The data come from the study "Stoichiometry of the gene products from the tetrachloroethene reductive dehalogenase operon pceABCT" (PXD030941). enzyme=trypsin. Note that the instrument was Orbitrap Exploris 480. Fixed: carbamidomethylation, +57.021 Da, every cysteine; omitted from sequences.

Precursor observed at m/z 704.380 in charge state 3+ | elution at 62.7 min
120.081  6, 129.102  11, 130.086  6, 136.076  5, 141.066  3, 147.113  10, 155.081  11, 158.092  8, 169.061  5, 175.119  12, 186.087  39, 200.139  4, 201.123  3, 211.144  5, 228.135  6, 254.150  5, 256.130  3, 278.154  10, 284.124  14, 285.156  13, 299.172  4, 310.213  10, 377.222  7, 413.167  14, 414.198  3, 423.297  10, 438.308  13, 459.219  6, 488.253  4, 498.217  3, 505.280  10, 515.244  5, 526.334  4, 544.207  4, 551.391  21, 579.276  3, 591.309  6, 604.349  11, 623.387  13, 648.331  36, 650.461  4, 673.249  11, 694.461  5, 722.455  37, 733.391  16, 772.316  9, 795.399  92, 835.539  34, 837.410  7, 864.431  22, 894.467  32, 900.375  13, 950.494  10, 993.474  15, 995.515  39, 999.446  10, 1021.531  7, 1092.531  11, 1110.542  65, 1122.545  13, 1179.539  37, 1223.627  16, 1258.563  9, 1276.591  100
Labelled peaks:
* 147.113 = y1
* 278.154 = y2
* 377.222 = y3
* 505.280 = y4
* 604.349 = y5
* 733.391 = y6
* 864.431 = y7
* 993.474 = y8
* 1179.539 = y10
* 1276.591 = y11
* 186.087 = b2
* 285.156 = b3
* 623.387 = b6
* 722.455 = b7
* 835.539 = b8
* 129.102 = y1-H2O
* 130.086 = y1-NH3
* 488.253 = y4-NH3
* 169.061 = b2-NH3
* 158.092 = a2
* 694.461 = a7
* 155.081 = PG internal
* 200.139 = VQ-CO internal
* 211.144 = PI internal
* 228.135 = VQ internal
* 284.124 = PGE internal
* 310.213 = PIV internal
* 413.167 = PGEE internal
* 423.297 = PIVL internal
* 438.308 = VKPI internal
* 544.207 = PGEEM internal
* 673.249 = PGEEME internal
Rank 1: NAVKPIVLPGEEMEVQVMK
Assignment confidence: confident
Could also be: none found
Elemental formula: C93H159N23O28S2
Calculated mass: 2110.1166 Da
Matched intensity: 53%
Bonds covered: 14 of 18
Order not fixed by the main ion series: N1-A2, K4-I6, G10-E11